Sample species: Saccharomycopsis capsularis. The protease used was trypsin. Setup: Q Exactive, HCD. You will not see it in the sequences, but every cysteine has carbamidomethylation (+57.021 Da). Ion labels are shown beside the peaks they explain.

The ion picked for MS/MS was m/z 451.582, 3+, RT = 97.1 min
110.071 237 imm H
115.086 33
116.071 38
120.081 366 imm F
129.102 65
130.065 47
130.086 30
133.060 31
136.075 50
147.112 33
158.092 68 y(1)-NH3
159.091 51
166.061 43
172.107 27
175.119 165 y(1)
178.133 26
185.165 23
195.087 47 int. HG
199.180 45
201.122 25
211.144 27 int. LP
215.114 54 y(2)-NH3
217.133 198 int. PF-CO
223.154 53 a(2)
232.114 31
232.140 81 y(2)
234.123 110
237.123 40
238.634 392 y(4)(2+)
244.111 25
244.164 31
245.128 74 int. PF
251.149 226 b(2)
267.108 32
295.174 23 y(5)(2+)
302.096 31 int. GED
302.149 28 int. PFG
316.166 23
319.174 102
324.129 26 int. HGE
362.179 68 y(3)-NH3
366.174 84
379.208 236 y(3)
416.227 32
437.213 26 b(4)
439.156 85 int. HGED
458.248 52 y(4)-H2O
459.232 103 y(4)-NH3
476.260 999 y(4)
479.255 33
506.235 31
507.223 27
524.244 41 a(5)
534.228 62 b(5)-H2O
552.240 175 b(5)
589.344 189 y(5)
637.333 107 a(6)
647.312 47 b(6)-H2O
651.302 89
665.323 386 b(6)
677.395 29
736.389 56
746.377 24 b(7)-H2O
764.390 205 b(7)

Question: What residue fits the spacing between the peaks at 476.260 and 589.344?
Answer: For a gap of 113.084, the match is leucine or isoleucine (L/I), with residue mass 113.084.

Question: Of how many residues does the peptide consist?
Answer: The peptide has 12 residues.

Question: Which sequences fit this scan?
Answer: LHGEDLVLPFGR
Confidence: firm

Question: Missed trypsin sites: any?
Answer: No missed cleavages.